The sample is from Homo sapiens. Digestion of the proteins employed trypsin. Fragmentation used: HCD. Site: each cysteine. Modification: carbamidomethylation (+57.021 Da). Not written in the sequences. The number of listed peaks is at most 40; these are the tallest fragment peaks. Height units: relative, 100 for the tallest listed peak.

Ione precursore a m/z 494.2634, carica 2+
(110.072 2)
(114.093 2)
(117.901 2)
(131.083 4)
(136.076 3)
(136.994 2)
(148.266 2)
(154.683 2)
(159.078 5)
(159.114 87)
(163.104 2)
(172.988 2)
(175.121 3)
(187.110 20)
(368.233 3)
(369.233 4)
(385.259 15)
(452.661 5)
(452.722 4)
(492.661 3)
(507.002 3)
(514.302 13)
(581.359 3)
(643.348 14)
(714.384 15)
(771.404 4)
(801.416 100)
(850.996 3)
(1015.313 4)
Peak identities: y1 +R at 175.121, y3 +PL at 385.259, y4 +E at 514.302, y5 +E at 643.348, y6 +A at 714.384, y7 +S at 801.416, b2 +SV at 187.110, y3-NH3 at 368.233, a2 at 159.114, int(SA-CO) at 131.083, int(SA) at 159.078
Peptide: SVSAEEPLR
Certainty: almost certain
Modified residues: none | Elemental formula: C41H70N12O16 | Monoisotopic mass: 986.5033 Da | Precursor mass error: +9.1 ppm | Explained intensity: 84% | Observed mass: 986.512 Da | Order not fixed by the main ion series: S1-V2, P7-L8